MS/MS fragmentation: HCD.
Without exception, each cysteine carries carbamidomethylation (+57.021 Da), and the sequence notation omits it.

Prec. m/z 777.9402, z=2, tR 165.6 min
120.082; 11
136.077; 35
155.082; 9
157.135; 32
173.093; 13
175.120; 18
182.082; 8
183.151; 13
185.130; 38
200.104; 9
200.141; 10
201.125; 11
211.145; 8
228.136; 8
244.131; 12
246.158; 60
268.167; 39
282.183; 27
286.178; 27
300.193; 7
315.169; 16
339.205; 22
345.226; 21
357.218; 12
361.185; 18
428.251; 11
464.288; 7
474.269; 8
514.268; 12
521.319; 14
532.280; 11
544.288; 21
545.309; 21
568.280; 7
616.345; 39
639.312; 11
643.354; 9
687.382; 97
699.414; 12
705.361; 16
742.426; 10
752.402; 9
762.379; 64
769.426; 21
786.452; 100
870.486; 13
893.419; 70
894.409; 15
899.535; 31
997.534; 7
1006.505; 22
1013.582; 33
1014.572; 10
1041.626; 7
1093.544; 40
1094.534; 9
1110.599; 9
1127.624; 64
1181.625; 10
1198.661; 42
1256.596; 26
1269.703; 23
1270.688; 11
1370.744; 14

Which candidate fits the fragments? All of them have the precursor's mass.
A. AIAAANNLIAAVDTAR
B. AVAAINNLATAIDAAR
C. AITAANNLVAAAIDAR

C

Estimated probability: 0.99
Identified fragments: internal TA-H2O at 155.082, a2 at 157.135, internal TA at 173.093, y1 at 175.120, b2 at 185.130, internal NL-CO at 200.141, internal NL at 228.136, internal TAA at 244.131, y2 at 246.158, b3-H2O at 268.167, b3 at 286.178, b4-H2O at 339.205, b4 at 357.218, y3 at 361.185, b5 at 428.251, y4 at 474.269, y5 at 545.309, y6 at 616.345, b7-NH3 at 639.312, y7 at 687.382, y15^2 at 742.426, b8-NH3 at 752.402, b8 at 769.426, y8 at 786.452, y9 at 899.535, y10 at 1013.582, y11-NH3 at 1110.599, y11 at 1127.624, y12-NH3 at 1181.625, y12 at 1198.661, y13 at 1269.703, y14 at 1370.744